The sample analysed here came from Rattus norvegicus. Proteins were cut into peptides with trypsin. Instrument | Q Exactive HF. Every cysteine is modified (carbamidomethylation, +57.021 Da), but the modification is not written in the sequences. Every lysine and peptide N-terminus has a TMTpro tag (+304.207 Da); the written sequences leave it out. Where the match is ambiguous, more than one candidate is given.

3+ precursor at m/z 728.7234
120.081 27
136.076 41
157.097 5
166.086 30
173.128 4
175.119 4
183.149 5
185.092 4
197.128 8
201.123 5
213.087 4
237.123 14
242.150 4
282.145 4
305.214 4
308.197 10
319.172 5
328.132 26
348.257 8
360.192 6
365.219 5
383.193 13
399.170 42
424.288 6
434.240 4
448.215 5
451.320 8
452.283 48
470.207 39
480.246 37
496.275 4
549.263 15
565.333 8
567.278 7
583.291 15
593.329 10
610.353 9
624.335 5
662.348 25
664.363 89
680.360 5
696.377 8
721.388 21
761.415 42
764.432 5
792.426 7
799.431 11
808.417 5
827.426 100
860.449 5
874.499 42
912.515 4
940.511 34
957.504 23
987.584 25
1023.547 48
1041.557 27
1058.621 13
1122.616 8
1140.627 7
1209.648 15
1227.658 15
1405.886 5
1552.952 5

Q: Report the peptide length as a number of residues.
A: Length: 17 residues.

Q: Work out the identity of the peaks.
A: {"166.09": "y_1 +F", "237.12": "y_2 +A", "860.45": "y_8", "957.50": "y_9 +P", "452.28": "b_1 +F", "664.36": "b_3 +PD", "827.43": "b_4 +Y", "940.51": "b_5 +L", "1041.56": "b_6 +T", "1140.63": "b_7 +V", "1227.66": "b_8 +S", "1023.55": "b_6-H2O", "1122.62": "b_7-H2O", "1209.65": "b_8-H2O", "424.29": "a_1", "799.43": "a_4", "912.52": "a_5", "157.10": "internal-SP-CO", "173.13": "internal-TV-CO", "185.09": "internal-SP", "201.12": "internal-TV", "213.09": "internal-PD", "242.15": "internal-LQ", "282.15": "internal-SPP", "308.20": "internal-PPI", "365.22": "internal-PPIG", "383.19": "internal-PIGD", "480.25": "internal-PPIGD", "496.28": "internal-PIGDL", "593.33": "internal-PPIGDL", "624.34": "internal-PIGDLQ", "120.08": "immonium F", "136.08": "immonium Y", "305.21": "tag ion"}

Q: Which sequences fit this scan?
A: FPDYLTVSPPIGDLQAF (99%)

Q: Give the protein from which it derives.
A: Arginine--tRNA ligase, cytoplasmic (Rars1, P40329), residues 256 to 272.

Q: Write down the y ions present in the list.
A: y1, y2, y8 and y9.

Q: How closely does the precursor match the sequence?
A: The m/z should be 728.7231 in theory, so the error is +0.4 ppm.

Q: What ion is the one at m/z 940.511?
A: The peak at m/z 940.511 is the ion b_5, which here means the first 5 residues (FPDYL), charge 1+.